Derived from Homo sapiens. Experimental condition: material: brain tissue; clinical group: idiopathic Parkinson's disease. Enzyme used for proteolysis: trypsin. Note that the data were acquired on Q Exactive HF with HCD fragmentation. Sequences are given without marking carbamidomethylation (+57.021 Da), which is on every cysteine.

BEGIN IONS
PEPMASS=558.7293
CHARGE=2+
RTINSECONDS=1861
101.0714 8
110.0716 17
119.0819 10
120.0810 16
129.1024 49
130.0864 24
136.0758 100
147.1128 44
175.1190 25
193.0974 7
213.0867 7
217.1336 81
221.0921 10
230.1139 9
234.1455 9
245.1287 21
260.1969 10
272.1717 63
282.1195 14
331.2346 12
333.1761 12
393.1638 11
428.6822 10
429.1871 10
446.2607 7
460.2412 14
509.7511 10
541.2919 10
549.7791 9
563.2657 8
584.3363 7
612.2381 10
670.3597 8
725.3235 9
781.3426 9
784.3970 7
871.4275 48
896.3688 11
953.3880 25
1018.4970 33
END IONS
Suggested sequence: YGDSMTEADK, probability 99%
Molecular formula: C45H69N11O20S
Theoretical neutral mass: 1115.4441 Da
Matched intensity: 37%
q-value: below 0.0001
Species: Homo sapiens
Order not shown by the fragments: S4-M5, T6-E7, A8-D9
Fragment ions: y1-H2O 129.1024; y1-NH3 130.0864; immonium Y 136.0758; y1 147.1128; a2 193.0974; b2 221.0921; y3 333.1761; y5 563.2657; y7 781.3426; y8 896.3688; y9 953.3880